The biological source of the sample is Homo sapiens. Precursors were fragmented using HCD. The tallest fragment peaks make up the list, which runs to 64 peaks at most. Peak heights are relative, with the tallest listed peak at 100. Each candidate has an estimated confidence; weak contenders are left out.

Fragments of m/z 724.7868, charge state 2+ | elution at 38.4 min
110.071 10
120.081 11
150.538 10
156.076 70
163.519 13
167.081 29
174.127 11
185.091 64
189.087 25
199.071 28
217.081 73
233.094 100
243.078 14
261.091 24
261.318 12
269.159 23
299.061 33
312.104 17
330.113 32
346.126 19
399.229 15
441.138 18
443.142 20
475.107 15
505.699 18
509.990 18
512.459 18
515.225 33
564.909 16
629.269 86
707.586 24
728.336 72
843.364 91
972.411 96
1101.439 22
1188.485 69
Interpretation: EMSEEDVNDMLH
Match confidence: almost certain
Modified residues: none
Molecular formula: C57H89N15O25S2
Monoisotopic mass: 1447.5595 Da
Explained intensity: 71%
Bond coverage: 9 of 11
Source protein: Syntaxin-19 (STX19, Q8N4C7)
Species: Homo sapiens
Measured neutral mass: 1447.559 Da
Ions assigned: 156.076 y1; 269.159 y2; 515.225 y4; 629.269 y5; 728.336 y6; 843.364 y7; 972.411 y8; 1101.439 y9; 1188.485 y10; 261.091 b2; 243.078 b2-H2O; 330.113 b3-H2O; 233.094 a2; 189.087 int(SE-CO); 199.071 int(SE-H2O); 217.081 int(SE); 346.126 int(SEE); 110.071 imm(H)